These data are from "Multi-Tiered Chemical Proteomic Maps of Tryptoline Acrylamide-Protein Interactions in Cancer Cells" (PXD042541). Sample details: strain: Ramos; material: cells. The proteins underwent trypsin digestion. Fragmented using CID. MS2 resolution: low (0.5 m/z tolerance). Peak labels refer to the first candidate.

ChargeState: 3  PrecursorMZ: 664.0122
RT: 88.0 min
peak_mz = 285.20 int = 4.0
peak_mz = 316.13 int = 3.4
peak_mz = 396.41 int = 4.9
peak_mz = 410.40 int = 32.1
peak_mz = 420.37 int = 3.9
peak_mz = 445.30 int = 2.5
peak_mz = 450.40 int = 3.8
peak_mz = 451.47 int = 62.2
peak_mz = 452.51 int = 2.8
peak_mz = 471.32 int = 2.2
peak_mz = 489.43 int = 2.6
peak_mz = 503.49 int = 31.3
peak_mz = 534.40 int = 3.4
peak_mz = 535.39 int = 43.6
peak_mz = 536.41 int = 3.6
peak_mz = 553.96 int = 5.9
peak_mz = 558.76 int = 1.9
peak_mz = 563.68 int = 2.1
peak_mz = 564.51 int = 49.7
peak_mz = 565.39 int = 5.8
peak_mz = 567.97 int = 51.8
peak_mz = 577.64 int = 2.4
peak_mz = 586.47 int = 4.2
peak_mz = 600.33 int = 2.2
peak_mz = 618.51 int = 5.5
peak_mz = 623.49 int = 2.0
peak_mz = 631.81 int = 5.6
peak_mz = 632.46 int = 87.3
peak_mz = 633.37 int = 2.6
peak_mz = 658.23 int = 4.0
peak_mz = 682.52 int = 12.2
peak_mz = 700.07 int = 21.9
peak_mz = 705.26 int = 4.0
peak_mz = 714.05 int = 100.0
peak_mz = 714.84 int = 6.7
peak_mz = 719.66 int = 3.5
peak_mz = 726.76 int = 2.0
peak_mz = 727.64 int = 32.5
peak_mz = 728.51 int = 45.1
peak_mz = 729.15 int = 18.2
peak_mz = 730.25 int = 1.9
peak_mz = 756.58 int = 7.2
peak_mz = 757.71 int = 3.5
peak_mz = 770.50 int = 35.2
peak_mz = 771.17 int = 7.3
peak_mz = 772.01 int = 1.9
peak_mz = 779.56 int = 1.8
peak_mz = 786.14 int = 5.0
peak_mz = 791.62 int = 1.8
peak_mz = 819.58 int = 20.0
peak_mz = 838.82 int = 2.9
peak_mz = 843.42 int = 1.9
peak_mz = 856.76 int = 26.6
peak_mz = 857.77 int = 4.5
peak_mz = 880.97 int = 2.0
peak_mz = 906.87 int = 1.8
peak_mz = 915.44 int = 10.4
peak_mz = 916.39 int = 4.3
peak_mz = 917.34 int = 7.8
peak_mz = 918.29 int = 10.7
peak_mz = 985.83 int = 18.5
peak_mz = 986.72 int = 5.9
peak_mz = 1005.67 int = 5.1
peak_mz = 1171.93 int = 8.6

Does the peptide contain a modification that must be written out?
Yes. Reportable: a TMTpro tag on the N-terminus and a TMTpro tag on K10.

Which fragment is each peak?
451.47 y1, 564.51 y2, 727.64 y3, 856.76 y4, 985.83 y5, 1171.93 y6, 586.47 y6²⁺, 728.51 y8²⁺, 786.14 y9²⁺, 420.37 b1, 535.39 b2, 682.52 b3, 819.58 b4, 410.40 b4²⁺, 1005.67 b5, 503.49 b5²⁺, 567.97 b6²⁺, 632.46 b7²⁺, 714.05 b8²⁺, 770.50 b9²⁺, 452.51 y1+i, 536.41 b2+i, 565.39 y2+i, 857.77 y4+i, 986.72 y5+i

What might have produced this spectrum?
1. (+304.21)-DDFHWEEYLK(+304.21), probability 99%